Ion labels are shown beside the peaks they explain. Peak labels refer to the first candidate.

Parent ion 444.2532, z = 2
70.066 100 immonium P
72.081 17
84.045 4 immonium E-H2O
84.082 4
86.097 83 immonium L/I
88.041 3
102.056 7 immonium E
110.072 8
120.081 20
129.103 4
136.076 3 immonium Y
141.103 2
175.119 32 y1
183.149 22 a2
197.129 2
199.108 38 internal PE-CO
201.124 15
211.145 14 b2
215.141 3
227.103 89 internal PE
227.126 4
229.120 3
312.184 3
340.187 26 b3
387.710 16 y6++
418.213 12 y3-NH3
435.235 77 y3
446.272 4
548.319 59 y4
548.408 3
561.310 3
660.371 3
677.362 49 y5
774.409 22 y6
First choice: LPEIPYR
Probability correct: 0.99
Alternative assignments: none
Modified residues: none
Theoretical neutral mass: 886.4913 Da
Precursor error: +0.7 ppm
Intensity explained: 87%
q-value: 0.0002
Observed mass: 886.492 Da
Stretches of unproven order: P5-Y6

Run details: The biological source of the sample is Microbacterium sp. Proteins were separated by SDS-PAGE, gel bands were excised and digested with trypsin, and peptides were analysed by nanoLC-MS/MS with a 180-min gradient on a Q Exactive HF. The sample: strain: HG3. Proteins were proteolysed with trypsin. The peptides were measured on Q Exactive HF.